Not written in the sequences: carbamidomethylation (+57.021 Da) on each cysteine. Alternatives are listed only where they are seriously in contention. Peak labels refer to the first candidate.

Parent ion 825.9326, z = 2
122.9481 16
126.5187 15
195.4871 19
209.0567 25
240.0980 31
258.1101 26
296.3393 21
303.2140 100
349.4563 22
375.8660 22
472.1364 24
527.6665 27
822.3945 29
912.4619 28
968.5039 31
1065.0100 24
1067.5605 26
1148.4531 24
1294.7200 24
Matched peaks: 240.10: b2-H2O; 968.50: y8; 1067.56: y9; 258.11: b2
Candidate peptides:
1. EQVQVVFAHTEHVK, probability 0.60
2. none of these, probability 0.40
Measured neutral mass: 1649.851 Da

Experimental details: The study covers Spodoptera frugiperda and Trichoplusia ni. Sample conditions: strain: High Five; material: cells; extract: tryptic peptides, high pH reversed-phase prefractionated; method: MaxQuant Andromeda peak list, HCD FTMS. Protein cleavage by trypsin. Processing: isotope clusters collapsed and converted to charge 1; other peaks left as measured.